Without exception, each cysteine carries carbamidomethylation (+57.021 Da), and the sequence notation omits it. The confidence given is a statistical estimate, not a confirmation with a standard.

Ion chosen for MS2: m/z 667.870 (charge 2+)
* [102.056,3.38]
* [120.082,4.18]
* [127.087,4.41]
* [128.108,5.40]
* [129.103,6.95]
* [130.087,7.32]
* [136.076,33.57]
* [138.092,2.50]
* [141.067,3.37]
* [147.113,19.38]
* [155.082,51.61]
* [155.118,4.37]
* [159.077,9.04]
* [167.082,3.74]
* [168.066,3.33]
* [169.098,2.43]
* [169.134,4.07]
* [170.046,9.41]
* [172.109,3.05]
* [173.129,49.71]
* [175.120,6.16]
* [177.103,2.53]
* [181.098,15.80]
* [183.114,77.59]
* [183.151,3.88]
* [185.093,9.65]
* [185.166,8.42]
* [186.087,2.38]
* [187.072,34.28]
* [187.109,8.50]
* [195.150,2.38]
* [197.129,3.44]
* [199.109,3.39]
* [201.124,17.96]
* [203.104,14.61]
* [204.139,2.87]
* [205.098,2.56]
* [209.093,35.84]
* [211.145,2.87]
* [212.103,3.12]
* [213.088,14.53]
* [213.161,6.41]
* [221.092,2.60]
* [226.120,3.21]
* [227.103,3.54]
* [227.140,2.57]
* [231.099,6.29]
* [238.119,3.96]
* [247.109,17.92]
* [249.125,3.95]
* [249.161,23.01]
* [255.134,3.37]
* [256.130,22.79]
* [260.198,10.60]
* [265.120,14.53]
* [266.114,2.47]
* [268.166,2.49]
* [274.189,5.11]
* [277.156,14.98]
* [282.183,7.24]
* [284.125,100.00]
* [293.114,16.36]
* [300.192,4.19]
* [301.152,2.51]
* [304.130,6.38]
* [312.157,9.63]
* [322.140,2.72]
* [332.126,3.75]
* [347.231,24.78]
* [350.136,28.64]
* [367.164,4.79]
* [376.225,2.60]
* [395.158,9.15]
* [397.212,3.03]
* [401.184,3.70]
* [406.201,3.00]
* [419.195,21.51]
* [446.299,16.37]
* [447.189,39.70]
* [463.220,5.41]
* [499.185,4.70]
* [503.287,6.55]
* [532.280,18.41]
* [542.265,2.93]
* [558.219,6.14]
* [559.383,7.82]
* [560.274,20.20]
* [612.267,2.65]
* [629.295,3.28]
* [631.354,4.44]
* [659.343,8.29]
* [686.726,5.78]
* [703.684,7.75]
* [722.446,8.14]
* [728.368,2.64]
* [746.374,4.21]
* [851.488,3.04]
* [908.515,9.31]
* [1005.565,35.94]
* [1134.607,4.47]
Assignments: 147.113 [y1], 260.198 [y2], 347.231 [y3], 446.299 [y4], 559.383 [y5], 722.446 [y6], 851.488 [y7], 908.515 [y8], 1005.565 [y9], 503.287 [y9++], 1134.607 [y10], 201.124 [b2], 129.103 [y1-H2O], 130.087 [y1-NH3], 183.114 [b2-H2O], 312.157 [b3-H2O], 173.129 [a2], 266.114 [internal EPG-H2O], 282.183 [internal LVS-H2O], 284.125 [internal EPG], 300.192 [internal LVS], 332.126 [internal GEY-H2O], 350.136 [internal GEY], 376.225 [internal YLV], 406.201 [internal EYL], 447.189 [internal PGEY], 463.220 [internal GEYL], 560.274 [internal PGEYL], 659.343 [internal PGEYLV], 102.056 [imm. E], 136.076 [imm. Y]
Likeliest peptide: VTEPGEYLVSIK
Est. probability: 0.99
Runners-up: none
Modifications: none; Elemental formula: C61H99N13O20; Share of listed intensity explained: 51%; Protein's organism: Mytilus galloprovincialis; Observed mass: 1333.725 Da; Order not fixed by the main ion series: V1-T2

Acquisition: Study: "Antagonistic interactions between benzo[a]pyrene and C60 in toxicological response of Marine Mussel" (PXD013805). Organism of origin: Mytilus galloprovincialis. Conditions of this sample: material: digestive gland. The protease used was trypsin. Data were collected on LTQ Orbitrap Velos.